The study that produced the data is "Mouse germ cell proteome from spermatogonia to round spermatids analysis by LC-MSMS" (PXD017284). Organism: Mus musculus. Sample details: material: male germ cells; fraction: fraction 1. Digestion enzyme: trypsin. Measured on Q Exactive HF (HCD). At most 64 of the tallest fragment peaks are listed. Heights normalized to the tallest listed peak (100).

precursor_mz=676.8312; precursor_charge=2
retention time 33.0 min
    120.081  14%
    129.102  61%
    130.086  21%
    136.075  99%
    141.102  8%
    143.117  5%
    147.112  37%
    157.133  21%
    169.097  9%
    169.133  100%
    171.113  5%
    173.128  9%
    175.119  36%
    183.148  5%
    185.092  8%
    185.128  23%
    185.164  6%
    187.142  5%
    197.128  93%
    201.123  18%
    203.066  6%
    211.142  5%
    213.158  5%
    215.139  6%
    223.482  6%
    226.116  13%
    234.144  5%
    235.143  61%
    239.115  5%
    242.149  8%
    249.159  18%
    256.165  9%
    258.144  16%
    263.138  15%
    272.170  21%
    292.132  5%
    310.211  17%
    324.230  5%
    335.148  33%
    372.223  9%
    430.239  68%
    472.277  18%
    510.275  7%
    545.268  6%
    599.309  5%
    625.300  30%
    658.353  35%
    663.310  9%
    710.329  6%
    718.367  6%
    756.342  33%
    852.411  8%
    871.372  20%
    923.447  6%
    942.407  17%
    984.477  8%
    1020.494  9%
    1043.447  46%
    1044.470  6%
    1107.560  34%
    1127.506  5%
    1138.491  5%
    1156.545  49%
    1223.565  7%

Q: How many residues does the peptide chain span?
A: Residues: 12.

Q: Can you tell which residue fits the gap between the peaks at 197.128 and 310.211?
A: Difference 113.083, in line with leucine or isoleucine (L/I) (residue mass 113.084).

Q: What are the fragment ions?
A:
175.119: y1
625.300: y5
756.342: y6
871.372: y7
942.407: y8
1043.447: y9
1156.545: y10
197.128: b2
310.211: b3
169.133: a2

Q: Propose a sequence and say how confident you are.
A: PVLTADMPHSER
Estimated confidence: almost certain

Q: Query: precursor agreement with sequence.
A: Theoretical m/z = 676.8350, thus error = -5.6 ppm.

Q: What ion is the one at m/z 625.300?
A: m/z: 625.300 | Ion: y5 | Description: the last 5 residues (PHSER), charge 1+

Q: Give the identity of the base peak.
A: The m/z 169.133 peak is a2, meaning the first 2 residues (PV), charge 1+, minus CO.

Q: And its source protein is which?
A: A-kinase anchor protein 12 (Akap12, Q9WTQ5), residues 1334 to 1345.